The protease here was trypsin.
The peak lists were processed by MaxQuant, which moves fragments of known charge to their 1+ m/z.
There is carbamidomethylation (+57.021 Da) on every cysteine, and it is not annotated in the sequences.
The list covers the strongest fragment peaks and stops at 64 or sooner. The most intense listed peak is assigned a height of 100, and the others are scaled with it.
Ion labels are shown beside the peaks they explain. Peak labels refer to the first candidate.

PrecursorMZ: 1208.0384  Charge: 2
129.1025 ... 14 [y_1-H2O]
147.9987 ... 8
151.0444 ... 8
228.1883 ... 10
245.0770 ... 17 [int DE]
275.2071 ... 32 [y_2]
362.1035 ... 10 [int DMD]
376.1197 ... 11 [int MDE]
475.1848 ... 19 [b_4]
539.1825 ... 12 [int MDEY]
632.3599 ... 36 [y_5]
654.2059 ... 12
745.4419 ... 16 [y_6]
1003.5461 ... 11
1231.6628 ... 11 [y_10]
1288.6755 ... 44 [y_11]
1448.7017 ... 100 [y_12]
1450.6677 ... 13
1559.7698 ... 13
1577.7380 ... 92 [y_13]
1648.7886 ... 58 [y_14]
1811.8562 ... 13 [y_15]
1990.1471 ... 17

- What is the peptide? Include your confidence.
    LDMDEYAECGTQEQIDEIKK, 0.99

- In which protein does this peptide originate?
  Hypoxia up-regulated protein 1 (LOC113508064, A0A7E5X2D5, Trichoplusia ni), residues 686 to 705; the same sequence is also encoded elsewhere (other genes: 1).

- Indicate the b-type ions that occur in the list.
  b4.

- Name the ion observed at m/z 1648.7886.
  The ion at m/z 1648.7886 is y_14, corresponding to the last 14 residues (AECGTQEQIDEIKK), charge 1+.